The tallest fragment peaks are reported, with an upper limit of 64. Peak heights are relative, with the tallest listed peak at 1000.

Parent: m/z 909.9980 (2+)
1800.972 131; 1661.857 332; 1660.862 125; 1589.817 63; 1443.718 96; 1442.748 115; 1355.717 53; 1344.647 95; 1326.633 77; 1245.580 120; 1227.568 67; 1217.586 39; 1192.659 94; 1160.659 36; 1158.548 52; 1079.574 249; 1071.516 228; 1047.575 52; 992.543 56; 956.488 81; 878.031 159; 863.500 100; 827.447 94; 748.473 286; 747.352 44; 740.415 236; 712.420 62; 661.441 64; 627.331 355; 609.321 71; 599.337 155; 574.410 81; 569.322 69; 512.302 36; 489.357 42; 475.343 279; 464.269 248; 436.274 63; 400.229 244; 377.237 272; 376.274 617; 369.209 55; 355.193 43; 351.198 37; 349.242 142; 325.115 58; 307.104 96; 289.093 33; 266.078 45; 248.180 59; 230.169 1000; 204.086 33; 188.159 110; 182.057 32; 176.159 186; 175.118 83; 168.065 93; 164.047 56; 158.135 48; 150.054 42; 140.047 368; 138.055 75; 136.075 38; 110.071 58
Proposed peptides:
1. [TMT6plex]-FSYISEDSSVVK[TMT6plex] [very high]
Chemical formula: C77[13C]8H133N15[15N]2O26; Mass error: -0.1 ppm; Matched intensity: 65%; Backbone bonds with an ion: 11 of 11; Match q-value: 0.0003; Organism: Nematostella vectensis; Precursor neutral mass: 1817.981 Da
What each peak is:
- cleaved tag, 230.169
- y1, 376.274
- b3, 627.331
- y5, 748.473
- y2, 475.343
- b1, 377.237
- y8, 1079.574
- b2, 464.269
- b4, 740.415
- b7, 1071.516
- a3, 599.337
- a1, 349.242
- b9, 1245.580
- y11, 1442.748
- y6, 863.500
- b11, 1443.718
- b10, 1344.647
- b5, 827.447
- y9, 1192.659
- y3, 574.410
- b6, 956.488
- b10-H2O, 1326.633
- b3-H2O, 609.321
- b9-H2O, 1227.568
- y4, 661.441
- a2, 436.274
- a4, 712.420
- y7, 992.543
- y10, 1355.717
- b8, 1158.548
- a9, 1217.586
- immonium Y, 136.075

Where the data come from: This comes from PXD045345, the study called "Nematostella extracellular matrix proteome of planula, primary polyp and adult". The sample was sourced from Nematostella vectensis. Sample conditions: material: decellularized mesoglea (extracellular matrix). The peptides come from proteins digested with trypsin. The spectra were recorded on Q Exactive.